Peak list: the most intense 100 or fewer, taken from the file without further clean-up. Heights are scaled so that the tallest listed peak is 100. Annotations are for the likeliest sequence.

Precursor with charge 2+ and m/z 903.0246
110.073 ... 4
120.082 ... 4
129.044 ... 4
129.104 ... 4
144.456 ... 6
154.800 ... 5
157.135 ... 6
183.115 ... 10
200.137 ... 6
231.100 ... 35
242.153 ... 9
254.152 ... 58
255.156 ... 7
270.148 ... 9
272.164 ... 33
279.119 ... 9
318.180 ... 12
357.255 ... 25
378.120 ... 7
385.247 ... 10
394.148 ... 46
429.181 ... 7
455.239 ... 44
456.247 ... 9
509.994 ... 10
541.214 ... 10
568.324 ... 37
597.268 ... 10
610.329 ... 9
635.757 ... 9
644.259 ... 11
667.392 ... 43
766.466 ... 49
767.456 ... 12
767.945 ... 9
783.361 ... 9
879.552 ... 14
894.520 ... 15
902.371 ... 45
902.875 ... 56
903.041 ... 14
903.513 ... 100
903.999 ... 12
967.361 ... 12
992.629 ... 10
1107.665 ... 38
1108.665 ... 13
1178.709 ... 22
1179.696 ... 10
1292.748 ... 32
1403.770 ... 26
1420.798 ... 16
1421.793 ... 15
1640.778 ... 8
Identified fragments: 110.07 = imm. H, 129.10 = y1-H2O, 183.12 = b2-H2O, 242.15 = int. IQ, 254.15 = b3-H2O, 255.16 = b3-H2O iso1, 272.16 = b3, 318.18 = y3, 357.26 = a4, 385.25 = b4, 429.18 = int. QNAD, 455.24 = y4, 456.25 = y4 iso1, 568.32 = y5, 610.33 = b6-NH3, 667.39 = y6, 766.47 = y7, 767.46 = y14++, 879.55 = y8, 894.52 = precursor-NH3++, 992.63 = y9, 1107.67 = y10, 1108.67 = y10 iso1, 1178.71 = y11, 1292.75 = y12, 1403.77 = y13-NH3, 1420.80 = y13, 1421.79 = y13 iso1
Likeliest peptide: LSAIQNADLIVVLHNGK
Posterior probability: 99%
Other contenders: n/a
PTMs: none; Error: +7.7 ppm; Source protein: ATP-binding cassette sub-family B member 5 (ABCB5, Q2M3G0); Protein positions: 1214-1230; Measured neutral mass: 1804.035 Da; Order taken from the database: L1-A3, N15-K17

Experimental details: Taxonomy: Homo sapiens. The proteins underwent trypsin digestion. MS/MS fragmentation: HCD.